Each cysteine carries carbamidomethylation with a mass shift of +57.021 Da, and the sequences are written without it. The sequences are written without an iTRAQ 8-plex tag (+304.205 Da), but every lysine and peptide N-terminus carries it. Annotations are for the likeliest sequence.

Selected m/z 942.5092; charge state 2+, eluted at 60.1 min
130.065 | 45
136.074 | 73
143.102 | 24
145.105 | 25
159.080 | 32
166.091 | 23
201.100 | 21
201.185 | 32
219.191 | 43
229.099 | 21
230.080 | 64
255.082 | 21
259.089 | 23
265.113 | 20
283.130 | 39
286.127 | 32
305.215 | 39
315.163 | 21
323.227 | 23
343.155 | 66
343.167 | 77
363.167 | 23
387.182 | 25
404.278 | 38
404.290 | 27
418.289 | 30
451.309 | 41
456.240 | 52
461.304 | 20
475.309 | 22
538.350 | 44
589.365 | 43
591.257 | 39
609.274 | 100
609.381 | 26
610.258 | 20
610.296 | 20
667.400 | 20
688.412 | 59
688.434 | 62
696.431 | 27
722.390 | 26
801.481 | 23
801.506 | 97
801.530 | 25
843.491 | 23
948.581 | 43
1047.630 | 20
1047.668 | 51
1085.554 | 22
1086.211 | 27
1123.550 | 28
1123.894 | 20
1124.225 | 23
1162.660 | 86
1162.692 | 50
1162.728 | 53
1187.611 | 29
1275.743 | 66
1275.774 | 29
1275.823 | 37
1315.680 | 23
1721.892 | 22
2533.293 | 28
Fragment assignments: 166.091 = y1 +F, 609.274 = y6, 404.278 = b1 +V, 475.309 = b2 +A, 589.365 = b3 +N, 688.434 = b4 +V, 801.506 = b5 +I, 948.581 = b6 +F, 1047.668 = b7 +V, 1162.692 = b8 +D, 1275.774 = b9 +L, 363.167 = y4-H2O, 591.257 = y6-H2O, 305.215 = cleaved tag
ID: VANVIFVDLPMGTGF
Reliability: 99%
PTMs: only the fixed ones
Calculated monoisotopic mass: 1883.0170 Da
Mass error: -7.0 ppm
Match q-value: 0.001
Peptide ends: one end was not made by the enzyme

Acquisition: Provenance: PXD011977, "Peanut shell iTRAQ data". The sample was sourced from Arachis hypogaea. Recorded for this sample: run type: fraction series; material: shell; extract: high-pH reversed-phase peptide fraction; itraq channels: mixed treatment conditions. The peptides come from proteins digested with trypsin. Spectrometer: TripleTOF 5600.